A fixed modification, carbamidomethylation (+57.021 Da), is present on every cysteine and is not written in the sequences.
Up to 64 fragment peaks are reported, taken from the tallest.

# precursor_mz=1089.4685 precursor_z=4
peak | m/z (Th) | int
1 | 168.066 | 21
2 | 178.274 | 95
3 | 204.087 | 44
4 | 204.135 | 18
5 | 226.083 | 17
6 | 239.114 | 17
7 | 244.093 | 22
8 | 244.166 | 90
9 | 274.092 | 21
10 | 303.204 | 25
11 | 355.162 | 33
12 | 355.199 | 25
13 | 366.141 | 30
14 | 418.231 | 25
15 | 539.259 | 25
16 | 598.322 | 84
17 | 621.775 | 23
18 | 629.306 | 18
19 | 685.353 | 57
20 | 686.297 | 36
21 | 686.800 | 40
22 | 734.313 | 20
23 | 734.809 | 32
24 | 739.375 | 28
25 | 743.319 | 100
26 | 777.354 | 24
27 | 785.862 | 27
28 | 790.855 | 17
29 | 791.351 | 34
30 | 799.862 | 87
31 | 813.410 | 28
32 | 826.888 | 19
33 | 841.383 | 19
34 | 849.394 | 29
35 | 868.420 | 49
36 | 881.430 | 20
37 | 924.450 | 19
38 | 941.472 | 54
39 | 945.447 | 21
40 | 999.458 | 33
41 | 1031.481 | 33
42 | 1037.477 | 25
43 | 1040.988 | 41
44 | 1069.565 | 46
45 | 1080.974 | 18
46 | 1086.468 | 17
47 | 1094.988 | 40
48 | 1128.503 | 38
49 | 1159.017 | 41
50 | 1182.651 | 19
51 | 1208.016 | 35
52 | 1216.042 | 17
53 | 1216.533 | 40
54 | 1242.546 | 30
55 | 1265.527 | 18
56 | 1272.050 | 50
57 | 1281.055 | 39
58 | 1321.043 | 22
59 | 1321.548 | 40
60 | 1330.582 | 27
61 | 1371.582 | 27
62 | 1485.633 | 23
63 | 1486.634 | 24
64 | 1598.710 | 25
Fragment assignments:
y2 +PK: 244.166
y5 +PQE: 598.322
y6 +S: 685.353
y7 +Q: 813.410
y8 +Q: 941.472
y9 +K: 1069.565
y10 +L: 1182.651
y16++: 945.447
y18++ +S(ph)D: 1086.468
y21++ +GAD: 1208.016
b5: 539.259
b7 +SL: 739.375
b8 +E: 868.420
b9 +M: 999.458
b10 +E: 1128.503
b11 +N: 1242.546
b11++: 621.775
b12 +E: 1371.582
b12++: 686.297
b13 +N: 1485.633
b13++: 743.319
b14 +L: 1598.710
b14++: 799.862
b15++ +V: 849.394
y3-H2O: 355.199
y8-NH3: 924.450
y18-H3PO4++: 1037.477
y19-H3PO4++: 1094.988
y21-H3PO4++: 1159.017
y22-H3PO4++: 1216.042
y23-NH3++: 1321.043
b13-H2O++: 734.313
b13-NH3++: 734.809
b14-H2O++: 790.855
b14-NH3++: 791.351
internal-EN-H2O: 226.083
internal-EN: 244.093
internal-PQE: 355.162
b12++ isotope: 686.800
y22-H3PO4++ isotope: 1216.533
y23-NH3++ isotope: 1321.548
b13 isotope: 1486.634
First choice: SKEGHSLEMENENLVENGADS(ph)DEDDNSFLKQQSPQEPK
Posterior probability: 0.75
Next best: SKEGHSLEMENENLVENGADSDEDDNS(ph)FLKQQSPQEPK [0.25]

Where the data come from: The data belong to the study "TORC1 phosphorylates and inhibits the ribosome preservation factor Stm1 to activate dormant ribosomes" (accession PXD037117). Species in the dataset: Saccharomyces cerevisiae and Homo sapiens. Experimental condition: extract: phosphopeptides (Fe(III)-IMAC enrichment). Data were collected on Orbitrap Fusion Lumos.